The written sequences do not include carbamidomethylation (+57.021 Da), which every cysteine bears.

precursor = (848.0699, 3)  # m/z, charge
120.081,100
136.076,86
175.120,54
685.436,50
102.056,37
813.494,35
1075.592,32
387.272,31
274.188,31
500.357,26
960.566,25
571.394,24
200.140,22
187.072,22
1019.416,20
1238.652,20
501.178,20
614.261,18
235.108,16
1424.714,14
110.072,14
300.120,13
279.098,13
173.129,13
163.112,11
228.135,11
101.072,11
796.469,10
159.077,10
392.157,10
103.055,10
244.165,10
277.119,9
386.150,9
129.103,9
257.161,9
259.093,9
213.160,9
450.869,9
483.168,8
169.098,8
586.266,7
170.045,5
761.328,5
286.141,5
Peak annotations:
y1 +R 175.12
y2 +V 274.19
y3 +I 387.27
y4 +L 500.36
y5 +A 571.39
y6 +N 685.44
y7 +Q 813.49
y8 +F 960.57
y9 +D 1075.59
y10 +Y 1238.65
y12 +GE 1424.71
b3 +KN[-17.0265]C 386.15
b4 +D 501.18
b5 +L 614.26
b6 +F 761.33
b8 +EE 1019.42
y2-NH3 257.16
y7-NH3 796.47
b4-H2O 483.17
a5 586.27
internal GE-CO 159.08
internal GE 187.07
internal IV 213.16
internal EE 259.09
internal FE 277.12
internal YD 279.10
internal EVG 286.14
immonium Q 101.07
immonium E 102.06
immonium F 120.08
immonium Y 136.08
First choice: KN[-17.0265]CDLFEEVGEYDFQNALIVR (0.70)
Measured neutral mass: 2541.188 Da

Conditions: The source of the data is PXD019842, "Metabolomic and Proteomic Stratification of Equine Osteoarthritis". The sample was sourced from Equus caballus. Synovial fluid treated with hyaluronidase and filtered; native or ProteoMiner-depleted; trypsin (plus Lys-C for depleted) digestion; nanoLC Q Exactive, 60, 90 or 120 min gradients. The sample: material: synovial fluid; extract: native (no depletion). The proteins were cleaved with trypsin. Instrument = Q Exactive.